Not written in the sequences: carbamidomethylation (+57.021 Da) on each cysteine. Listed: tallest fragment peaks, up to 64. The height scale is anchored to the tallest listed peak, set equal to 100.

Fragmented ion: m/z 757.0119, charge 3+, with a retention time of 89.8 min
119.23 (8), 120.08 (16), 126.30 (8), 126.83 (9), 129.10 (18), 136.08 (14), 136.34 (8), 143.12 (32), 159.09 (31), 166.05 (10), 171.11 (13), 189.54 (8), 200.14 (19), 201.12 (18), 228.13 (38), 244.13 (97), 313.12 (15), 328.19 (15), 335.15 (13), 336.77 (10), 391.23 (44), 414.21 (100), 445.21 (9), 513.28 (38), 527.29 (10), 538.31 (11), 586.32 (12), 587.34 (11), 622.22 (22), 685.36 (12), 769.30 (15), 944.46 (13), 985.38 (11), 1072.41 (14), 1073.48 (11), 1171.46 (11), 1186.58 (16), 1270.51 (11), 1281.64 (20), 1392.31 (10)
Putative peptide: GILGYTEHQVVSTDFN(deam)GDCR (80%)
Observed mass: 2268.014 Da
Fragment annotation: imm. F at 120.08, imm. Y at 136.08, a2 at 143.12, b2 at 171.11, y2 at 335.15, y5 at 622.22, y6 at 769.30, y8 at 985.38, y9 at 1072.41, y10 at 1171.46, y11 at 1270.51

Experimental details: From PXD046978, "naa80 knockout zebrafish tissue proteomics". Sample from Danio rerio. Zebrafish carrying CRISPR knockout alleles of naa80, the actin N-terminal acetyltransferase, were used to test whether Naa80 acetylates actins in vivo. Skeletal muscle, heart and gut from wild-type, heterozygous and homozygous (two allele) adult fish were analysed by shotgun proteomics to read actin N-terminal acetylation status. Experimental condition: material: gut; genotype: wild type. The peptides result from digestion with trypsin. Mass spectrometer: Orbitrap Exploris 480. Fragmentation method: HCD.